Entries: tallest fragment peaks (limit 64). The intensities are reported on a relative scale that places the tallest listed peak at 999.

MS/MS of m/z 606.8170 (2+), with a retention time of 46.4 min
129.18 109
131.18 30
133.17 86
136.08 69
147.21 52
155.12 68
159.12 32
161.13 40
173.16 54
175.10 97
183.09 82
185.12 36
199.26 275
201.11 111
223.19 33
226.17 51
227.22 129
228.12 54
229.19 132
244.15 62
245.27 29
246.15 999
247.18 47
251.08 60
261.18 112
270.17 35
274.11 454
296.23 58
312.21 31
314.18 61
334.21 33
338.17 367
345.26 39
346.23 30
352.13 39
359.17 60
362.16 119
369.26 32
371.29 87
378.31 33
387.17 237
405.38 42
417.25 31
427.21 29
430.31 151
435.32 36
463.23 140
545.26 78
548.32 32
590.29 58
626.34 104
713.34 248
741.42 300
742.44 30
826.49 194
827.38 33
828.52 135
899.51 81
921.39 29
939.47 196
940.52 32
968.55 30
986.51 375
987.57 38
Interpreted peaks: y1 = 147.21; y2 = 261.18; y3 = 362.16; y4 = 463.23; y5 = 626.34; y6 = 713.34; y7 = 826.49; y8 = 939.47; b2 = 274.11; b3 = 387.17; y1-H2O = 129.18; y2-NH3 = 244.15; y3-NH3 = 345.26; b3-H2O = 369.26; a1 = 133.17; a2 = 246.15; a3 = 359.17; Y immonium = 136.08; y7 iso1 = 827.38; y8 iso1 = 940.52
Plausible peptides:
1) C(cam)LLISYTTNK - 99%
Elemental formula: C53H89N13O17S | Precursor error: -2.1 ppm | Intensity explained: 48% | Cleavages seen: 8 of 9 | From protein: Cell division control protein 42 homolog (CDC42, P60953) | Protein positions: 18-27 | Protein's organism: Homo sapiens | Precursor neutral mass: 1211.619 Da | Termini: one end was not made by the enzyme | Residues the ladder does not order: C1-L2

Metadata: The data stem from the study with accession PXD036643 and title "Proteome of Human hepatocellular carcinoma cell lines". The sample was obtained from Homo sapiens. Conditions of this sample: run type: fraction series; strain: HCCLM3; material: cultured cells; health: hepatocellular carcinoma; medium: DMEM with 10% fetal bovine serum; extract: whole-cell lysate tryptic peptides, high-pH reversed-phase fractionated; fraction: 5. Digested with trypsin. Fragment spectra were generated by HCD and measured on Q Exactive HF. MS2 resolution: low (0.5 m/z tolerance).